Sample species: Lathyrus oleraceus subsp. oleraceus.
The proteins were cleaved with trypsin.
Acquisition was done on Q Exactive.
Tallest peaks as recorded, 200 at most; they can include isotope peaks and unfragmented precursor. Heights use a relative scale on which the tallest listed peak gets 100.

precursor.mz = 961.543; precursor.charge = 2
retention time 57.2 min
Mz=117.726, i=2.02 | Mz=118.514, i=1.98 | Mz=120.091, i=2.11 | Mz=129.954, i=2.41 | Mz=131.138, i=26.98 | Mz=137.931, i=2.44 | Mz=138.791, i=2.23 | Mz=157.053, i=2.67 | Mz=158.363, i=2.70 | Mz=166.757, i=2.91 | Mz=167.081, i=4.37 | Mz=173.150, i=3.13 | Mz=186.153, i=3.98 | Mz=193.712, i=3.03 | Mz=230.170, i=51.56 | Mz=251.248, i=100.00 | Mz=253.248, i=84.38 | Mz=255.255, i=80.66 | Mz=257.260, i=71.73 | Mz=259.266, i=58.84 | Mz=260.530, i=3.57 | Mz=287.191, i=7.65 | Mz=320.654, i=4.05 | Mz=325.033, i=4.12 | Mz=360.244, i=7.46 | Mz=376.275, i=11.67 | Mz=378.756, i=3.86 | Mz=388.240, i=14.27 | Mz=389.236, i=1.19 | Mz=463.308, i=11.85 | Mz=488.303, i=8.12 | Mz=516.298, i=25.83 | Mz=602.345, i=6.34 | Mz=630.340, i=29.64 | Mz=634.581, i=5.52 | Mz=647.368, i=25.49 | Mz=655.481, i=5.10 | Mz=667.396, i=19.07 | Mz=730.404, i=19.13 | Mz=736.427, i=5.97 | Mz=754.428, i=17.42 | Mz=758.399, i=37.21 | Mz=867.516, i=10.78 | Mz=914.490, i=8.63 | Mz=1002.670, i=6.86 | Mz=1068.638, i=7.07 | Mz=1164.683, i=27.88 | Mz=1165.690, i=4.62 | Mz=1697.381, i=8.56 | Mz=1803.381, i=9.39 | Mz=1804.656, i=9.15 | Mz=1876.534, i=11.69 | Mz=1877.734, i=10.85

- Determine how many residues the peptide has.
  Length: 14 residues.

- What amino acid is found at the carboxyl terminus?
  K = lysine.

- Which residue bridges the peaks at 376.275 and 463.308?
  Gap: 87.033 | Match: serine (S) | Residue mass: 87.032

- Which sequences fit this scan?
  1. (tmt)-GTQNQPSLLSGFSK(tmt) (99%)

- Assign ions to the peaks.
  reporter ion at 131.14, tag ion at 230.17, b1 at 287.19, a2 at 360.24, y1 at 376.28, b2 at 388.24, y2 at 463.31, a3 at 488.30, b3 at 516.30, a4 at 602.35, b4 at 630.34, y4 at 667.40, a5 at 730.40, y5 at 754.43, b5 at 758.40, y6 at 867.52, y9 at 1164.68, y9 M+1 at 1165.69

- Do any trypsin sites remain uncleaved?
  Zero missed sites.

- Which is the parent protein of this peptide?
  Cupin type-1 domain-containing protein (KIW84_033460, A0A9D5B356, Pisum sativum), residues 162 to 175; the same sequence is also encoded elsewhere (other genes: 7).

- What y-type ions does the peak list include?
  y1, y2, y4, y5, y6 and y9.

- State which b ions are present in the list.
  b1, b2, b3, b4 and b5.